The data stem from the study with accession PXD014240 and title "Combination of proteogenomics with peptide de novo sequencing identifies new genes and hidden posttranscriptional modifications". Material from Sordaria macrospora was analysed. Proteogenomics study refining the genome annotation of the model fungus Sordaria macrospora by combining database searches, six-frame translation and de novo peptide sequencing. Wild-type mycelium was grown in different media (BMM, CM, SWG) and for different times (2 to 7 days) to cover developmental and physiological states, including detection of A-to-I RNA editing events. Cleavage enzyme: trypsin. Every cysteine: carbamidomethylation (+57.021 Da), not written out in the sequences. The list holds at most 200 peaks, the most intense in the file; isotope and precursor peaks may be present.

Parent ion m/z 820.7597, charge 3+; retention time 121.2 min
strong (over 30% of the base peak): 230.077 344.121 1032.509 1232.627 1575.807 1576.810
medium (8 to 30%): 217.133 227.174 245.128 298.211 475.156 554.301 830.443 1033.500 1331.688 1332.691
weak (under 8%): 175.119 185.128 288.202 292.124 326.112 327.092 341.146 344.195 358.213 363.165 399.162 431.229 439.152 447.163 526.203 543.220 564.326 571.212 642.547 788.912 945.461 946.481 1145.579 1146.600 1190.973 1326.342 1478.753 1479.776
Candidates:
1. DNNMLLAIPFVSISDYLHELR (0.99)
Modified residues: none
Molecular formula: C111H174N28O33S
Monoisotopic mass: 2459.2519 Da
Precursor mass error: +2.2 ppm
Intensity explained: 86%
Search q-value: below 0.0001
From protein: Phosphopantothenate-cysteine ligase (SMACR_05243, A0A8S8ZTD0)
Location: 154-174
Observed mass: 2459.257 Da
Stretches of unproven order: D1-N2, L5-I8, Y16-L17, H18-E19
Marked peaks:
y1 175.12
y2 288.20
y4 554.30
y6 830.44
y7 945.46
y8 1032.51
y9 1145.58
y10 1232.63
y11 1331.69
y12 1478.75
y13 1575.81
b2 230.08
b3 344.12
b4 475.16
b3-H2O 326.11
b3-NH3 327.09
b5-NH3 571.21
a4 447.16
internal LA 185.13
internal PF-CO 217.13
internal LL 227.17
internal PF 245.13
internal LLA 298.21
internal PFV 344.20
internal MLL 358.21
internal PFVS 431.23
y11 isotope 1332.69
y13 isotope 1576.81